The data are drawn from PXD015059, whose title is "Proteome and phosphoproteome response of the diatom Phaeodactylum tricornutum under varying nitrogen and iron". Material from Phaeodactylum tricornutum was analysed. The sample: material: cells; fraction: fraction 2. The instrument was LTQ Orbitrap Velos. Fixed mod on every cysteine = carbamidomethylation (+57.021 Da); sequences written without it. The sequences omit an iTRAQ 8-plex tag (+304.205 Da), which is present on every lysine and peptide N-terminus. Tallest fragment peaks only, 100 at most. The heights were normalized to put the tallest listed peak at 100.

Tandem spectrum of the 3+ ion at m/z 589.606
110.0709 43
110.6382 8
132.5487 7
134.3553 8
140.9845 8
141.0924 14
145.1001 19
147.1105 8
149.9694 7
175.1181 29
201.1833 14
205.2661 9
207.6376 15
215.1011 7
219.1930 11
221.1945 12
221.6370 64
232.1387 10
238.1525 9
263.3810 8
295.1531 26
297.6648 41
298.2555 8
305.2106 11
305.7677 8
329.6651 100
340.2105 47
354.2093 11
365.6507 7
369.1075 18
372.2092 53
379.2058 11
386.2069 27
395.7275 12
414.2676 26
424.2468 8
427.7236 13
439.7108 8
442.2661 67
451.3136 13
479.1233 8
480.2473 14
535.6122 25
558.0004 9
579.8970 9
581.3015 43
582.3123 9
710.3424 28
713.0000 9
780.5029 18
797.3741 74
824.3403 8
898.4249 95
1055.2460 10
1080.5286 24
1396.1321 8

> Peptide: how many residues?
12 residues long.

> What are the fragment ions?
175.12 → y1
232.14 → y2
379.21 → y3
480.25 → y4
581.30 → y5
710.34 → y6
797.37 → y7
898.42 → y8
442.27 → b1
221.64 → b1 2+
295.15 → b2 2+
1080.53 → y10-H3PO4
329.67 → b3-H3PO4 2+
386.21 → b4-H3PO4 2+
414.27 → a1
110.07 → imm(H)
305.21 → intact tag
582.31 → y5 iso1

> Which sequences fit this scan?
  HM(+15.99)S(+79.97)ITSETTFGR	very high, 99%

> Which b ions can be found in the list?
b1 and b2.